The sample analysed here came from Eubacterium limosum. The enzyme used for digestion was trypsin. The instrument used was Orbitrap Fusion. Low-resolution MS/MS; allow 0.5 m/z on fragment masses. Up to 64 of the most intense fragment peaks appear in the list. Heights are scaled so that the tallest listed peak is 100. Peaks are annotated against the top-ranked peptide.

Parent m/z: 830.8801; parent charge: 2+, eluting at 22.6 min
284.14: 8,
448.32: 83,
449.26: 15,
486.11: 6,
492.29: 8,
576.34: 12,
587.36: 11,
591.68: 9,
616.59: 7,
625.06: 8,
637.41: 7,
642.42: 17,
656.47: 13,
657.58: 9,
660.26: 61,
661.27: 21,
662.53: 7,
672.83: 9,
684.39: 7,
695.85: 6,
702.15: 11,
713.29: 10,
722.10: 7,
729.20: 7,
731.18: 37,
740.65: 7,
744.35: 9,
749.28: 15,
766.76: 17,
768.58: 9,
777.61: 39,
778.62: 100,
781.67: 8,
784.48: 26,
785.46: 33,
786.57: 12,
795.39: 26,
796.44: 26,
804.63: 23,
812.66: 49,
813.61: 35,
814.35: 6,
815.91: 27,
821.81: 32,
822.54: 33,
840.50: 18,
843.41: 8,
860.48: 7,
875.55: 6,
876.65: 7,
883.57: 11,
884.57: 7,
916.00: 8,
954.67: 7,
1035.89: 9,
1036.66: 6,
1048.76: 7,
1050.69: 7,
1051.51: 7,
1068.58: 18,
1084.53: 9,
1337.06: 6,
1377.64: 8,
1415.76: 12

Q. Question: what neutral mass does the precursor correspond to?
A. It is 1659.746 Da, since (m/z − 1.00728) × 2 gives that value.

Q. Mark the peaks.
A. y2 at 284.14 | y4 at 492.29 | b5-NH3 at 576.34 | y5-H2O at 637.41 | y12-H2O++ at 722.10 | y12++ at 731.18 | b7 at 778.62 | y6 at 784.48 | y13++ at 795.39 | precursor-H2O++ at 821.81 | b8-NH3 at 860.48 | y7 at 883.57 | y7 isotope at 884.57 | y8 at 954.67 | y9-H2O at 1050.69 | y9-NH3 at 1051.51 | y9 at 1068.58 | b12 at 1377.64

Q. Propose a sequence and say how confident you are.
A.
1) AEFNMNAVEYHAHK (99%)

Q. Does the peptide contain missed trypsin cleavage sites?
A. Missed sites: 0.

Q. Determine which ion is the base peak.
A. The annotation at m/z 778.62 is b7, which stands for the first 7 residues (AEFNMNA), charge 1+.

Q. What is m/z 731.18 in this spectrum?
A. The ion y12++ gives the peak at m/z 731.18; it corresponds to the last 12 residues (FNMNAVEYHAHK), charge 2+.